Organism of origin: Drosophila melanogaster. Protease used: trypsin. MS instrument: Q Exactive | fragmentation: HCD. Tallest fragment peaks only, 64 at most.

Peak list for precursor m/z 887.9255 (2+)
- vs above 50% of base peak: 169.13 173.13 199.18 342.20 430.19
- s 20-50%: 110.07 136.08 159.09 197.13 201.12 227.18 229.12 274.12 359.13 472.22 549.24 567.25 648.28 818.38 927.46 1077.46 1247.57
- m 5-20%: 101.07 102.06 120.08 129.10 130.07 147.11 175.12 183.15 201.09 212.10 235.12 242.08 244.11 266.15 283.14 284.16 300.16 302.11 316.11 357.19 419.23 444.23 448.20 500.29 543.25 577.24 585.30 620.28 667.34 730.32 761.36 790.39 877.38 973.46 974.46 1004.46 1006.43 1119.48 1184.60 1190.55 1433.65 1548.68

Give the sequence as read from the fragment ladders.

The neutral mass of the precursor (m/z 887.9255, 2+) is 1773.836 Da.

y series, read from the C-terminus, starting from water plus a proton (19.018):
y(n) 430.19: +411.17 = residues not identified by this step
y(n) 567.25: +137.06 = H
y(n) 730.32: +163.07 = Y
y(n) 877.38: +147.06 = F
y(n) 1006.43: +129.05 = E
y(n) 1077.46: +71.03 = A
y(n) 1190.55: +113.09 = L/I
y(n) 1247.57: +57.02 = G
y(n) 1433.65: +186.08 = W
y(n) 1548.68: +115.03 = D
From: last y ion; to: whole peptide (MH+); difference: 226.16 = a gap consistent with L/I + L/I

b ladder, read from the N-terminal end, beginning with a proton (1.007):
b2 227.18: +226.17 = a gap consistent with L/I + L/I
b3 342.20: +115.02 = D
b5 585.30: +243.10 = a gap, perhaps D + Q, or E + N, or G + W

Combined: [226.17]DWGLAEFYH[411.17]. These steps give only the mass of each gap. I and L are not distinguished.

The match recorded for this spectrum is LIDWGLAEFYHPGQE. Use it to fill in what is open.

226.17: LI, 226.168 by calculation
411.17: PGQE, 411.175 by calculation
Its calculated mass is 1773.836 Da, and the precursor gives 1773.836.

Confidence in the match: 0.99
Explained peaks: immonium Q (101.07), immonium E (102.06), immonium H (110.07), immonium F (120.08), immonium Y (136.08), immonium W (159.09), a2 (199.18), AE internal (201.09), ID-CO internal (201.12), b2 (227.18), ID internal (229.12), HP internal (235.12), WG internal (244.11), DW-CO internal (274.12), PGQ internal (283.14), DW internal (302.11), y3-NH3 (316.11), b3 (342.20), WGL internal (357.19), DWG internal (359.13), y4 (430.19), FYH internal (448.20), IDWG internal (472.22), y5-H2O (549.24), y5 (567.25), EFYH internal (577.24), b5 (585.30), y6 (730.32), y7 (877.38), y8 (1006.43), y9 (1077.46), y10 (1190.55), y11 (1247.57), y12 (1433.65), y13 (1548.68)